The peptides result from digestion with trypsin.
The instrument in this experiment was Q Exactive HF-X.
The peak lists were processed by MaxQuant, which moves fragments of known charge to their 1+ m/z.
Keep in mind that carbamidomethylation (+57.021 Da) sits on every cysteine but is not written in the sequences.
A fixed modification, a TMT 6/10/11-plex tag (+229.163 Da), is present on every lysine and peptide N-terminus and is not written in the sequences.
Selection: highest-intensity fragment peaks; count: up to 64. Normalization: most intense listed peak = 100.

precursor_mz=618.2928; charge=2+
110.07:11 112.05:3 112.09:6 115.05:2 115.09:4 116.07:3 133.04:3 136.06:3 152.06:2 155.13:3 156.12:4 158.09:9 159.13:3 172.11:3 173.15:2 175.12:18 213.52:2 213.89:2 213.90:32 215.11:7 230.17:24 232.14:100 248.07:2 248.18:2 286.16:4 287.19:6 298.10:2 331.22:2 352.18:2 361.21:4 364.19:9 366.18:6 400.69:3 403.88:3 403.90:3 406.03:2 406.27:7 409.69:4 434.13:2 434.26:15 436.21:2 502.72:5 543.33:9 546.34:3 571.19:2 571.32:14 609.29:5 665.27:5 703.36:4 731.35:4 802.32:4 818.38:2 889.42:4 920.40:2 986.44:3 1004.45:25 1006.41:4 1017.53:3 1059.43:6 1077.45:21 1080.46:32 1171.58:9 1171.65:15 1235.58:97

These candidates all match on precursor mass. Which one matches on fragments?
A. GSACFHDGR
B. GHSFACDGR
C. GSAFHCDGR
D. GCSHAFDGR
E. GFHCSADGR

E: GFHCSADGR. Compare the matched b and y ions: 6 for A, 6 for B, 6 for C, 6 for D and 14 for E.

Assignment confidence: 99%
Peak identities:
- 110.07: imm H
- 112.09: imm R-NH3
- 133.04: imm C(cam)
- 158.09: y(1)-NH3
- 175.12: y(1)
- 215.11: y(2)-NH3
- 230.17: intact tag
- 232.14: y(2)
- 248.07: int(CS)
- 287.19: b(1)
- 298.10: int(HC)
- 366.18: b(4)^2+
- 400.69: b(5)-H2O^2+
- 406.27: a(2)
- 409.69: b(5)^2+
- 434.13: int(CSAD)
- 434.26: b(2)
- 436.21: b(6)-H2O^2+
- 502.72: b(7)^2+
- 543.33: a(3)
- 571.32: b(3)
- 609.29: prec-H2O^2+
- 665.27: y(6)
- 703.36: a(4)
- 731.35: b(4)
- 802.32: y(7)
- 818.38: b(5)
- 889.42: b(6)
- 986.44: b(7)-H2O
- 1004.45: b(7)
- 1235.58: prec